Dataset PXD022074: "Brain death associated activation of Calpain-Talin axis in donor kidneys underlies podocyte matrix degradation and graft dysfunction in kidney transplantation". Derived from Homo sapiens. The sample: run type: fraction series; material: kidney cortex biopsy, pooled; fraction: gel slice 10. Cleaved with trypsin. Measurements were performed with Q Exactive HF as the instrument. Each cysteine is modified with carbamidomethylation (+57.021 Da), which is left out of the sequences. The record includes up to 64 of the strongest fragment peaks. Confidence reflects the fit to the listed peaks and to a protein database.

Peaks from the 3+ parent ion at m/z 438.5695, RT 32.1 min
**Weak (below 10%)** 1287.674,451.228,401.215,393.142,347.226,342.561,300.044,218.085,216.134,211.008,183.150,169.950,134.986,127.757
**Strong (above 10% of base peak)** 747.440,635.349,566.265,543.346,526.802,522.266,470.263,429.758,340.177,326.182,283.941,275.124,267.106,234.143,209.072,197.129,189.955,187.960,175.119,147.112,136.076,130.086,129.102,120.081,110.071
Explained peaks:
- y_1 +R, 175.12
- y_3 +FE, 451.23
- y_4 +A, 522.27
- y_5 +I, 635.35
- b_2 +HE, 267.11
- b_5 +GNK, 566.27
- b_6^2+ +I, 340.18
- y_7-18^2+, 429.76
- b_5-17^2+, 275.12
- H immonium, 110.07
- F immonium, 120.08
Top candidate: HEGNKIIAFER
How sure: very strong, 99%
Monoisotopic mass: 1312.6888 Da
Precursor mass error: -1.6 ppm
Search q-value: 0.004
Protein: 1,4-alpha-glucan-branching enzyme (GBE1, Q04446)
Protein's organism: Homo sapiens